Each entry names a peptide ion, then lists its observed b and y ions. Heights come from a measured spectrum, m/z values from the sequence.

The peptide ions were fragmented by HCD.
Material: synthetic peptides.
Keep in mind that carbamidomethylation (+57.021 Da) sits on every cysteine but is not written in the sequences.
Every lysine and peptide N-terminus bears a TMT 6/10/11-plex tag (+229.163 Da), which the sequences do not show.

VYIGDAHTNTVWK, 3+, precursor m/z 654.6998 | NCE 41
329.239 350 [b1]
331.215 30 [y3^2]
376.276 780 [y1]
492.302 310 [b2]
493.269 110 [b7^2]
543.793 100 [b8^2]
557.814 90 [y7^2]
562.355 750 [y2]
600.814 40 [b9^2]
605.386 160 [b3]
661.423 180 [y3]
662.407 140 [b4]
762.471 120 [y4]
777.434 1000 [b5]
848.472 450 [b6]
876.514 110 [y5]
977.562 60 [y6]
985.530 30 [b7]

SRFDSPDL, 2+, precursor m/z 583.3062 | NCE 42
132.102 20 [y1]
247.129 30 [y2]
317.202 40 [b1]
344.182 100 [y3]
368.203 1000 [b4^2]
411.719 80 [b5^2]
431.214 20 [y4]
460.245 40 [b6^2]
473.303 20 [b2]
517.759 240 [b7^2]
620.372 20 [b3]
735.399 120 [b4]
822.431 20 [b5]
1034.510 20 [b7]

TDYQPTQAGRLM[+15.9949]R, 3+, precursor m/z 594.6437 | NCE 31
175.119 500 [y1]
446.245 750 [b2]
609.308 500 [b3]
668.843 500 [y11^2]
737.367 1000 [b4]
804.406 250 [b12^2]

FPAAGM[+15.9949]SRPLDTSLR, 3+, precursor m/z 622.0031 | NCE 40
175.119 730 [y1]
288.203 60 [y2]
375.235 60 [y3]
377.239 730 [b1]
401.227 70 [y7^2]
474.291 40 [b2]
476.283 1000 [y4]
479.277 260 [y8^2]
522.793 180 [y9^2]
532.281 30 [b8^2]
545.328 290 [b3]
591.310 190 [y5]
616.366 170 [b4]
673.387 310 [b5]
694.863 60 [b11^2]
695.859 30 [y13^2]
704.394 220 [y6]
744.385 50 [y14^2]
745.387 20 [b12^2]
788.903 20 [b13^2]
801.446 730 [y7]
820.422 20 [b6]
845.445 20 [b14^2]

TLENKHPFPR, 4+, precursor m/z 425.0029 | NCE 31
175.119 70 [y1]
258.650 550 [y4^2]
272.172 330 [y2]
327.180 50 [y5^2]
331.218 50 [b1]
375.556 40 [y7^3]
394.573 100 [b6^3]
419.240 210 [y3]
444.302 100 [b2]
456.265 20 [y9^3]
475.947 30 [b8^3]
505.809 20 [y6^2]
516.293 850 [y4]
522.826 1000 [b5^2]
562.830 20 [y7^2]
573.345 150 [b3]
591.356 460 [b6^2]
627.351 10 [y8^2]
653.352 40 [y5]
683.893 10 [y9^2]
687.387 50 [b4]

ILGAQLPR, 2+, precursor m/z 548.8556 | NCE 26
175.119 160 [y1]
272.172 210 [y2]
343.254 880 [b1]
385.256 60 [y3]
456.338 370 [b2]
584.397 120 [b4]
641.373 510 [y6]
712.456 540 [b5]
754.457 1000 [y7]
825.540 920 [b6]
922.592 70 [b7]

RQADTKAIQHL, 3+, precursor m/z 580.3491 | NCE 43
132.102 40 [y1]
193.639 40 [b1^2]
257.669 40 [b2^2]
269.161 1000 [y2]
293.187 20 [b3^2]
350.701 450 [b4^2]
386.271 190 [b1]
397.219 40 [y3]
514.330 30 [b2]
520.327 10 [y7^2]
579.853 480 [b6^2]
581.341 30 [y5]
585.367 80 [b3]
615.372 920 [b7^2]
671.914 630 [b8^2]
700.394 510 [b4]
735.943 520 [b9^2]
801.442 60 [b5]
1158.700 50 [b6]

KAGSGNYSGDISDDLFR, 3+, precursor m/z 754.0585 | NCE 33
175.119 250 [y1]
358.247 50 [b3^2]
401.763 50 [b4^2]
430.274 100 [b5^2]
435.271 500 [y3]
487.295 550 [b6^2]
550.298 350 [y4]
568.827 350 [b7^2]
587.428 50 [b1]
612.343 200 [b8^2]
640.854 100 [b9^2]
698.367 1000 [b10^2]
752.357 200 [y6]
754.909 200 [b11^2]
798.425 50 [b12^2]
855.939 200 [b13^2]
865.441 350 [y7]
913.452 550 [b14^2]
969.994 50 [b15^2]
973.583 100 [b6]
980.468 100 [y8]
1037.490 200 [y9]
1043.528 50 [b16^2]
1124.522 250 [y10]
1287.585 50 [y11]